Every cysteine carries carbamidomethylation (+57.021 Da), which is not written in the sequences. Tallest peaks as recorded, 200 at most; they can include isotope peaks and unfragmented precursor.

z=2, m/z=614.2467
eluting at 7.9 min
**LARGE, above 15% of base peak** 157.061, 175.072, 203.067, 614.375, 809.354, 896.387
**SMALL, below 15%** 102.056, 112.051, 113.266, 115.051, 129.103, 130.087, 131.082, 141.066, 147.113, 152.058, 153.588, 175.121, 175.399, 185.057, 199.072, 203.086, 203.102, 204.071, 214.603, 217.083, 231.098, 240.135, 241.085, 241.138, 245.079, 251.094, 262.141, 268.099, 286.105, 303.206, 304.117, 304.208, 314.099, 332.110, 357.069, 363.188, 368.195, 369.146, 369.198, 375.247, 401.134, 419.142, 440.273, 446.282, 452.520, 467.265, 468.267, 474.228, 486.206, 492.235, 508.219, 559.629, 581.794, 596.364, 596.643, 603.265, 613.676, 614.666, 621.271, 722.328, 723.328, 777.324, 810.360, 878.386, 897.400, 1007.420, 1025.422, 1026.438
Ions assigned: 147.11 (y1 +K), 262.14 (y2 +D), 363.19 (y3 +T), 492.24 (y4 +E), 621.27 (y5 +E), 722.33 (y6 +T), 809.35 (y7 +S), 896.39 (y8 +S), 1025.42 (y9 +E), 203.07 (b2 +SD), 332.11 (b3 +E), 419.14 (b4 +S), 129.10 (y1-H2O), 130.09 (y1-NH3), 603.27 (y5-H2O), 1007.42 (y9-H2O), 185.06 (b2-H2O), 314.10 (b3-H2O), 401.13 (b4-H2O), 175.07 (a2), 304.12 (a3), 199.07 (int ES-H2O), 203.10 (int TE-CO), 217.08 (int ES), 231.10 (int TE), 245.08 (int DE), 102.06 (immonium E), 204.07 (b2 isotope), 723.33 (y6 isotope), 810.36 (y7 isotope)
Sequence: SDESSTEETDK (confidence 99%)
PTMs: none
Chemical formula: C46H74N12O27
Precursor error: +0.2 ppm
Share of listed intensity explained: 47%
Backbone bonds with an ion: 9 of 10
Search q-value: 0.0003
Source protein: THO complex subunit 2 (THOC2, Q8NI27)
Position in protein: 1219-1229

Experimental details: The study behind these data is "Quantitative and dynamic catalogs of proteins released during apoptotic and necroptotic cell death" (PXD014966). Derived from Homo sapiens. Conditions of this sample: treatment: vehicle (DMSO); time: 7 h; method: label-free. Digestion of the proteins employed trypsin. Precursors were fragmented using HCD.